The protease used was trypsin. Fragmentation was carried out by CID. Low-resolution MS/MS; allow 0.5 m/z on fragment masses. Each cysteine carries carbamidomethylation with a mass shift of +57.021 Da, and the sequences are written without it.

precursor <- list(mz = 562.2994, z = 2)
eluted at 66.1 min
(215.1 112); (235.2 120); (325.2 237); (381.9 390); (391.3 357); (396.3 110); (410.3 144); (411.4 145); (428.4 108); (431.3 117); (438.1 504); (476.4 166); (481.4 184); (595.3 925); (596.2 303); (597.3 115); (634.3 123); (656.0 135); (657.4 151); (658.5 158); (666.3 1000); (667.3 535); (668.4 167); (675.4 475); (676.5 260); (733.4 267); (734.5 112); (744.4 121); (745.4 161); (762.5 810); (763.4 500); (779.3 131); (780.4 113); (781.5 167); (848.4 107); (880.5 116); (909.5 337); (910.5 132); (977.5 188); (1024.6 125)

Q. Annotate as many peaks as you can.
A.
* 391.3 = y(3)
* 675.4 = y(5)
* 762.5 = y(6)
* 381.9 = y(6)^2+
* 909.5 = y(7)
* 1024.6 = y(8)
* 215.1 = b(2)
* 733.4 = b(6)
* 977.5 = b(8)
* 657.4 = y(5)-18
* 744.4 = y(6)-18
* 745.4 = y(6)-17
* 676.5 = y(5) M+1
* 734.5 = b(6) M+1
* 763.4 = y(6) M+1
* 910.5 = y(7) M+1

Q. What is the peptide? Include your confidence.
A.
1) VDFSQRPFK, 0.99

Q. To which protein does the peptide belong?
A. Thioredoxin reductase (B9G79_16505, A0A1Z3NC99, Bdellovibrio bacteriovorus), residues 89 to 97; the same sequence is also encoded elsewhere (other genes: 1).

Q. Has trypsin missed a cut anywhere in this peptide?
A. None were missed.